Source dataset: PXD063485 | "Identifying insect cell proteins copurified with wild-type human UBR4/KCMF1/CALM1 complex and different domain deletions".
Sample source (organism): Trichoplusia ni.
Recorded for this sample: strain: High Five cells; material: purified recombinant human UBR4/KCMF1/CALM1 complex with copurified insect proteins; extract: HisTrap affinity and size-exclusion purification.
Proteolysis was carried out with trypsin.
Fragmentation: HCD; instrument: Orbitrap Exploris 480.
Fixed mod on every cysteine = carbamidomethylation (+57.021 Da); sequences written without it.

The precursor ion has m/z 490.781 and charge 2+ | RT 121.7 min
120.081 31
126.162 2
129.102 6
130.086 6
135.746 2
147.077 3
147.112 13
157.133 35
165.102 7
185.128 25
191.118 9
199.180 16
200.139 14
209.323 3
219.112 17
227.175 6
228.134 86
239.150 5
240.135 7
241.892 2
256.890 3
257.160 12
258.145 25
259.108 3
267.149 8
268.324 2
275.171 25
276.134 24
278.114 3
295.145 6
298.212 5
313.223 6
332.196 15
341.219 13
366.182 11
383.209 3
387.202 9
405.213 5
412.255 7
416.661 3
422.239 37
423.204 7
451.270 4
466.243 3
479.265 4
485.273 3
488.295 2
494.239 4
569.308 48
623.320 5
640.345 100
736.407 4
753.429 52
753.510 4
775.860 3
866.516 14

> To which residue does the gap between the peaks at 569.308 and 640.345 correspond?
They sit 71.037 apart, and that matches alanine (A) (residue mass 71.037).

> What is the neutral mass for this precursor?
979.547 Da, where the mass equals 2 times (m/z − 1.00728).

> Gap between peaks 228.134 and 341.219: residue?
Subtraction gives 113.085, which matches the residue mass of leucine or isoleucine (L/I) (113.084).

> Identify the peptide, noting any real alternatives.
(carb)-ALIAFFQK 0.90

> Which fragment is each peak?
120.081 Imm-F
129.102 y1-H2O
130.086 y1-NH3
147.112 y1
157.133 internal-IA-CO
185.128 internal-IA
191.118 internal-AF-CO
199.180 internal-LI-CO
200.139 a2
219.112 internal-AF
227.175 internal-LI
228.134 b2
257.160 y2-H2O
258.145 y2-NH3
267.149 internal-FF-CO
275.171 y2
276.134 internal-FQ
295.145 internal-FF
298.212 internal-LIA
313.223 a3
332.196 internal-IAF
341.219 b3
366.182 internal-AFF
405.213 y3-NH3
412.255 b4
422.239 y3
423.204 internal-FFQ
479.265 internal-IAFF
494.239 internal-AFFQ
569.308 y4
623.320 y5-NH3
640.345 y5
736.407 y6-NH3
753.429 y6
866.516 y7

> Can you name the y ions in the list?
y1, y2, y3, y4, y5, y6 and y7.

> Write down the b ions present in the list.
b2, b3 and b4.

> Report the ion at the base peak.
Identity of m/z 640.345: y5 - the last 5 residues (AFFQK), charge 1+.

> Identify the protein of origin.
Small ribosomal subunit protein uS9 (LOC113500369, A0A7E5W8Z9), residues 103 to 110.